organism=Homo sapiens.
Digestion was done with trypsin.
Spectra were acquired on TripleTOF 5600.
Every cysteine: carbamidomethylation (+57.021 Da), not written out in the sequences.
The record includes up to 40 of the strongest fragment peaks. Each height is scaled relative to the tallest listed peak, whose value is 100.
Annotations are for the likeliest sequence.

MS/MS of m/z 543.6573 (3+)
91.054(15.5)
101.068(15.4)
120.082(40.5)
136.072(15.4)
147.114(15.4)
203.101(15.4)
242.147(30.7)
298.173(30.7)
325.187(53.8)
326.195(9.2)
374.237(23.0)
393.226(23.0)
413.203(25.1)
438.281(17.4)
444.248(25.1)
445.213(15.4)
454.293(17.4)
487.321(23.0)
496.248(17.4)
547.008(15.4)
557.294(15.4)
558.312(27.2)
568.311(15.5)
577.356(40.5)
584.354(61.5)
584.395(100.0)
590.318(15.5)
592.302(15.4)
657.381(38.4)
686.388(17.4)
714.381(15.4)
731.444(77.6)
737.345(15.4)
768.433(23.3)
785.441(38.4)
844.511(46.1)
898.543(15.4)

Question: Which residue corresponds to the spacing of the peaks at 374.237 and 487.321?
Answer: A gap of 113.084 fits leucine or isoleucine (L/I), residue mass 113.084.

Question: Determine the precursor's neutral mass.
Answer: It comes to 1627.950 Da, via (m/z − 1.00728) × 3.

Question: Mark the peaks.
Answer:
120.082	imm(F)
147.114	y1
203.101	b2
298.173	b3-H2O
325.187	PIN internal
374.237	y3
487.321	y4
584.354	y10-NH3^2
657.381	b6
731.444	y6
785.441	b7

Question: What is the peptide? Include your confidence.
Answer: TTLEVLQLFPINIK [high]

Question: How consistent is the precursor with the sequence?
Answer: The m/z should be 543.6589 in theory, so the error is -3.0 ppm.

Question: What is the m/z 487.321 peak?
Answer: mz=487.321; ion=y4; description=the last 4 residues (INIK), charge 1+

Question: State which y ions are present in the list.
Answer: y1, y3, y4 and y6.